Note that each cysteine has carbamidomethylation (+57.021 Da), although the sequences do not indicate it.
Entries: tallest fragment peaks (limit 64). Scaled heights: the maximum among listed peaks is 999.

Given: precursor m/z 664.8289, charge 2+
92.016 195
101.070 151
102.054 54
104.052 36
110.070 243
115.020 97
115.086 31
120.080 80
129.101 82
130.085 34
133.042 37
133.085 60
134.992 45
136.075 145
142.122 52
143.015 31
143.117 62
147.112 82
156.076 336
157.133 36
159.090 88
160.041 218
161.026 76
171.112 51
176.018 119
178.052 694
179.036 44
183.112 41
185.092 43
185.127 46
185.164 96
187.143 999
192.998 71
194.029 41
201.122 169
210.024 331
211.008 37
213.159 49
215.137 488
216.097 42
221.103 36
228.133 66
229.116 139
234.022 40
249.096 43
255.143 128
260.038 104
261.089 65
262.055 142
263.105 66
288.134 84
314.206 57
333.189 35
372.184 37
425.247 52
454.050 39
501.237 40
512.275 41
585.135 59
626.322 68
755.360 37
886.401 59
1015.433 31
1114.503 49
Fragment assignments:
187.143 a_2
215.137 b_2
156.076 y_1
110.070 imm(H)
255.143 y_2
626.322 y_6
886.401 y_8
314.206 b_3
102.054 imm(E)
425.247 y_4
1114.503 y_10
512.275 y_5
372.184 internal-NSGL
755.360 y_7
104.052 imm(M)
1015.433 y_9
First choice: TIVEMENSGLVH [0.99]
Modified residues: none | Calculated mass: 1327.6442 Da | Precursor mass error: -0.7 ppm | Matched intensity: 38% | Cleavages seen: 9 of 11 | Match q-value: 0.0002 | Precursor neutral mass: 1327.643 Da | Order not fixed by the main ion series: T1-I2, G9-L10

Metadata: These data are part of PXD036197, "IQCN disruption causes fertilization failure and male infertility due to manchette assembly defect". The sample was prepared from Mus musculus. Digestion was done with trypsin. Acquisition was done on Q Exactive HF. Multiply charged fragments may be listed at their singly charged m/z, since the data were charge-deconvoluted.